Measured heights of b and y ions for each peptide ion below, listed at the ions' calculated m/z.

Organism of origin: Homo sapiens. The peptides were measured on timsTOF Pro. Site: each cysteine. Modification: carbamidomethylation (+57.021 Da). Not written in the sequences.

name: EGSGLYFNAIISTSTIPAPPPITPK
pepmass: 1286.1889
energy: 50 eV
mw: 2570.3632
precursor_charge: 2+
productMz: [244.1656, 345.2133, 555.3501, 607.2722, 652.4028, 749.4556, 868.3835, 917.5455, 939.4207, 1030.6295, 1052.5048, 1131.6772, 1165.5887, 1218.7092, 1252.6208, 1406.7889, 1519.8730, 1632.9570]
intensity: [57, 78, 22, 56, 30, 100, 79, 62, 54, 13, 57, 24, 51, 77, 12, 43, 66, 52]
label: ["y2", "y3", "y5", "b6", "y6", "y7", "b8", "y9", "b9", "y10", "b10", "y11", "b11", "y12", "b12", "y14", "y15", "y16"]

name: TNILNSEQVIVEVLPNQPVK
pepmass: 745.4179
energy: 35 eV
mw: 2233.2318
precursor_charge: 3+
productMz: [216.0979, 329.1819, 341.6978, 343.2340, 398.2398, 442.2660, 471.2926, 556.3090, 585.3355, 643.3409, 682.3882, 772.3835, 795.4723, 796.4564, 894.5407, 900.4421, 999.5106, 1023.5833, 1112.5946, 1122.6517, 1211.6631, 1235.7358, 1340.7056]
intensity: [23, 40, 24, 29, 21, 17, 18, 19, 14, 8, 100, 10, 55, 3, 21, 17, 20, 17, 12, 28, 15, 13, 12]
label: ["b2", "b3", "y6^2+", "y3", "y7^2+", "b4", "y4", "b5", "y5", "b6", "y6", "b7", "y7", "y14^2+", "y8", "b8", "b9", "y9", "b10", "y10", "b11", "y11", "b12"]

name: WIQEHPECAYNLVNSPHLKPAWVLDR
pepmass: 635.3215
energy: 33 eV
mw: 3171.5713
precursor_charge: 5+
productMz: [290.1459, 300.1707, 403.2299, 428.2292, 460.7167, 502.2984, 540.7320, 549.3269, 576.2505, 617.8564, 666.3828, 688.3777, 694.3307, 709.8988, 759.4148, 766.9202, 771.3457, 816.4545, 856.4676, 872.9965, 930.0179, 984.5625, 1011.5496, 1047.0681, 1080.4568, 1097.6466, 1151.4939, 1234.7054, 1240.1312]
intensity: [45, 49, 10, 51, 57, 72, 48, 40, 15, 100, 82, 50, 29, 32, 27, 52, 56, 48, 54, 23, 41, 7, 27, 46, 18, 51, 33, 15, 43]
label: ["y2", "b2", "y3", "b3", "b7^2+", "y4", "b8^2+", "y9^2+", "b9^2+", "y10^2+", "y11^2+", "y5", "b5", "y12^2+", "y6", "y13^2+", "b12^2+", "y14^2+", "y7", "y15^2+", "y16^2+", "y8", "y17^2+", "y18^2+", "b8", "y9", "b9", "y10", "y21^2+"]

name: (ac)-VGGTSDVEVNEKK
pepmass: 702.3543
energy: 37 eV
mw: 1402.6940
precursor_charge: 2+
productMz: [256.1292, 275.2078, 357.1768, 518.2933, 559.2358, 617.3617, 658.3043, 746.4043, 787.3469, 845.4727, 960.4996, 1047.5317, 1148.5793, 1205.6008, 1257.5957, 1262.6223]
intensity: [33, 21, 9, 100, 34, 17, 22, 24, 18, 16, 32, 21, 10, 12, 4, 11]
label: ["b3", "y2", "b4", "y4", "b6", "y5", "b7", "y6", "b8", "y7", "y8", "y9", "y10", "y11", "b12", "y12"]